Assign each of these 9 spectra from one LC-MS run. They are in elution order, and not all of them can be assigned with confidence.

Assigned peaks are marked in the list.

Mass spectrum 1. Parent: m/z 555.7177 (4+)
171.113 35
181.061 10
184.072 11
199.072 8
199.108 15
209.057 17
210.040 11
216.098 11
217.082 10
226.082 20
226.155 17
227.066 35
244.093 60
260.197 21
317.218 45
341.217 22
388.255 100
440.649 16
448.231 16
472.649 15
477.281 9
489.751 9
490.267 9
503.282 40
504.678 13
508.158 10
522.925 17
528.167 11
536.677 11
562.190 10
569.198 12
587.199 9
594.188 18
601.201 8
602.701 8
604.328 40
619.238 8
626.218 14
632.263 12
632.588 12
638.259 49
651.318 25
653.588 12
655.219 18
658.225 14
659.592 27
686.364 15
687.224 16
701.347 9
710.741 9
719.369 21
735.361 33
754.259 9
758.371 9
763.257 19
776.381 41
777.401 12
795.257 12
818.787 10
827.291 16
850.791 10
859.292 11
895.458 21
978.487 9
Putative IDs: none found
Neutral mass: 2218.842 Da

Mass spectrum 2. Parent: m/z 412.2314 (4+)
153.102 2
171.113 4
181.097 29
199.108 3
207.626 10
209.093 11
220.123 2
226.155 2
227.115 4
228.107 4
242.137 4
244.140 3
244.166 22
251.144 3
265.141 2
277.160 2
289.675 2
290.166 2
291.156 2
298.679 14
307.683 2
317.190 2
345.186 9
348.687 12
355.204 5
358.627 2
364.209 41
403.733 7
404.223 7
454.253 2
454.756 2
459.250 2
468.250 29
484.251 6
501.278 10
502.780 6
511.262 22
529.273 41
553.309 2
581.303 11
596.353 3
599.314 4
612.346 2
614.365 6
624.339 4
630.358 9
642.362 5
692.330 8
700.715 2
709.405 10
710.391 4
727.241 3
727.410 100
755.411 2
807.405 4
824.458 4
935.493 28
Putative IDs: no confident match
Neutral mass: 1644.896 Da

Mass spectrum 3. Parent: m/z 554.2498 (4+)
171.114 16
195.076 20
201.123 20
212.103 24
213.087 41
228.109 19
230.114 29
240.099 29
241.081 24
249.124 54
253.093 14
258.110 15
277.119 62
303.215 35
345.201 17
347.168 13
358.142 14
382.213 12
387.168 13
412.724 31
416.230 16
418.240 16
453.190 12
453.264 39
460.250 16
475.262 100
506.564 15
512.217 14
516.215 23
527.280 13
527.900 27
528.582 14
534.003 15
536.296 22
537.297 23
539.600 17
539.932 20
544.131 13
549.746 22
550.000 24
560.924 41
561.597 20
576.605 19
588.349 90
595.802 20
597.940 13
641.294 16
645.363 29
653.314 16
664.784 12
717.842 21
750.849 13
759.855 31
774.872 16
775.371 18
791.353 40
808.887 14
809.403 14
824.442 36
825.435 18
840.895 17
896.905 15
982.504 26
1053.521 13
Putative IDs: unidentified
Neutral mass: 2212.970 Da

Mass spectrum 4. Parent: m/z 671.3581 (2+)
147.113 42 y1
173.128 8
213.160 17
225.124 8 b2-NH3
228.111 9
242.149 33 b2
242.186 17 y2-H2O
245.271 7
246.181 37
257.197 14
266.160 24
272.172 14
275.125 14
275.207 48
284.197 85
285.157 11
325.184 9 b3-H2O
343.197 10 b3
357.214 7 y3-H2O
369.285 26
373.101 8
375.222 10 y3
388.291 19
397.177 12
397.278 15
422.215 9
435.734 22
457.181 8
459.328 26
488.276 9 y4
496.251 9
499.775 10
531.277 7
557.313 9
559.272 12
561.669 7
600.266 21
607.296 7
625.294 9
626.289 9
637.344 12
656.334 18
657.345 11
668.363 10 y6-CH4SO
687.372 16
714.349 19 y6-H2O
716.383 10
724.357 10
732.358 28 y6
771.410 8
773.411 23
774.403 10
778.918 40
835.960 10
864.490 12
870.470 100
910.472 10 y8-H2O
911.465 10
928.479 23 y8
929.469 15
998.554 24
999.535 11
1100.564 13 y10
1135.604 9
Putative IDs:
1. LQTAPVPM(+15.99)P(+15.99)DLK | 0.65
2. LQTAPVP(+15.99)M(+15.99)PDLK | 0.05
3. something unlisted | 0.30
The fragments leave the site open.
Neutral mass: 1340.702 Da

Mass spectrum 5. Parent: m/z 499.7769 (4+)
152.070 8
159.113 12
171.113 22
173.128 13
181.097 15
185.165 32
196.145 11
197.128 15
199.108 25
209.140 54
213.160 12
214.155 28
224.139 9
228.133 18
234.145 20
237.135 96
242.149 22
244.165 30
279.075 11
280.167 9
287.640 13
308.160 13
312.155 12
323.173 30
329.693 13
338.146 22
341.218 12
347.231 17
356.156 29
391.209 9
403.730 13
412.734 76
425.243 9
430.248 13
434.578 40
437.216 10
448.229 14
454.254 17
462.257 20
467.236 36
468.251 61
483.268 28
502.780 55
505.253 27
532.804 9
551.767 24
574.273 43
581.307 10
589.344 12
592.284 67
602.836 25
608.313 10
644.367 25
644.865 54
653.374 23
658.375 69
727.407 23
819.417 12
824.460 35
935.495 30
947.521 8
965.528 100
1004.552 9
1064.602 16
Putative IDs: no confident match
Neutral mass: 1995.078 Da

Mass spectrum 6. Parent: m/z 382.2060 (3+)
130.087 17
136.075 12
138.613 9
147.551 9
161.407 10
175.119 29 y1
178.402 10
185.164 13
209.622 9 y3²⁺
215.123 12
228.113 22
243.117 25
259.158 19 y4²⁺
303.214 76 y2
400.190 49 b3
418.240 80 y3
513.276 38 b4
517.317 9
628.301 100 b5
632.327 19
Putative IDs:
1. (+26.02)-MLELDVDKR | 0.90
Calculated monoisotopic mass: 1143.5958 Da
Cleavages seen: 6 of 8
From protein: Mitogen-activated protein kinase 13 (MAPK13, O15264)
Neutral mass: 1143.596 Da

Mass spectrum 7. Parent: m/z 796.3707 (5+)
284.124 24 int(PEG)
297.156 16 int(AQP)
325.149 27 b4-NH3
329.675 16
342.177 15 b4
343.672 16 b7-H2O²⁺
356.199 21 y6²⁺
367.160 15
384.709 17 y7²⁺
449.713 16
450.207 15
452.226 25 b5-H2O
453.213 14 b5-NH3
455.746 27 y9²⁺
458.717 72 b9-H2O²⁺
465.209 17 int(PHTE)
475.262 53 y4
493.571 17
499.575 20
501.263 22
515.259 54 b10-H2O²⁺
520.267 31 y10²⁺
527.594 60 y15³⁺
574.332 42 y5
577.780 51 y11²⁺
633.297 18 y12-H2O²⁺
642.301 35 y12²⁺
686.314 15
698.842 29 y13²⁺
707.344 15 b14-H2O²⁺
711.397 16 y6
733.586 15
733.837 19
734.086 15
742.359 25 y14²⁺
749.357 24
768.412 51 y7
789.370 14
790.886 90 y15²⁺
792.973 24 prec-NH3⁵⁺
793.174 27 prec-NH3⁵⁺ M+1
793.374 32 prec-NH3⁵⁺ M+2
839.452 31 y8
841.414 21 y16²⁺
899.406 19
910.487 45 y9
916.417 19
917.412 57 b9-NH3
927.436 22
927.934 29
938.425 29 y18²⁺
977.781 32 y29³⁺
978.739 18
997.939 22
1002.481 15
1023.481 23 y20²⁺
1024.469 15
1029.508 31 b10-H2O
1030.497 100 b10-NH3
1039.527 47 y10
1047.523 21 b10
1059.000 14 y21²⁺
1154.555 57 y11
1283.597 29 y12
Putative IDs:
1. QAAAQPHTEIPEGTTAEEAGIGDTPSLEDEAAGHVTQAR, carrying a sodium ion in place of a proton (+21.982 Da) at an undetermined site | 0.90
From protein: Isoform Tau-C of Microtubule-associated protein tau (MAPT, P10636-5)
Neutral mass: 3976.817 Da

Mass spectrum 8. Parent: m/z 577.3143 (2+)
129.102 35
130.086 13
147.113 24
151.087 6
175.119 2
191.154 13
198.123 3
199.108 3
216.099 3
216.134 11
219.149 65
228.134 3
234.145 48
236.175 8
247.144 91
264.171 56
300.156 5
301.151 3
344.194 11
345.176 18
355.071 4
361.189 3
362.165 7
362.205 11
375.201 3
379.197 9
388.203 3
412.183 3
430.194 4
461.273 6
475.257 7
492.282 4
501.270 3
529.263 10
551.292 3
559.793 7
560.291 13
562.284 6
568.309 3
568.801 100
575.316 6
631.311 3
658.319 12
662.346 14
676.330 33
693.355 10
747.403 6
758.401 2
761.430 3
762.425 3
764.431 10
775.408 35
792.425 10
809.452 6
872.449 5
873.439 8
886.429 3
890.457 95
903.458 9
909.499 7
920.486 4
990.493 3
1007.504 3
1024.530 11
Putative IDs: no peptide assigned
Neutral mass: 1152.614 Da

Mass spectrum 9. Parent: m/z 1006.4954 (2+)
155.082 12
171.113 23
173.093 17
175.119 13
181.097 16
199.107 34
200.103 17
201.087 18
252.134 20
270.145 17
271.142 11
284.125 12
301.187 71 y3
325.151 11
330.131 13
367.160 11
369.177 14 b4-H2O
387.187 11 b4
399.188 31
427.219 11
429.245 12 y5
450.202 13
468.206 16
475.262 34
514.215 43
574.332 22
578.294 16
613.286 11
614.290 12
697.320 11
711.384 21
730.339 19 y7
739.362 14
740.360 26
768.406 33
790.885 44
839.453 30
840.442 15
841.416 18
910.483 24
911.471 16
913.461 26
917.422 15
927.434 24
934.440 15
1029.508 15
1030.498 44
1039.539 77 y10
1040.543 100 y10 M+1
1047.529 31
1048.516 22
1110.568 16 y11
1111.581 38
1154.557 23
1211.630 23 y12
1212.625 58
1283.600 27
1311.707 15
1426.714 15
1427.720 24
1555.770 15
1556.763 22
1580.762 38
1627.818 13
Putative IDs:
1. STPTAEDVTAPLVD(+57.02)EGAPGK | 0.25
2. STPTAEDVTAPLVDE(+57.02)GAPGK | 0.15
3. something unlisted | 0.60
The fragments leave the site open.
Neutral mass: 2010.976 Da

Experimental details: The sample was obtained from Homo sapiens. Sample conditions: treatment: GSK3 beta + SAPK4 (MAPK13) + CK1 delta kinases. Digested with trypsin. Fragmentation: HCD; instrument: Orbitrap Exploris 480.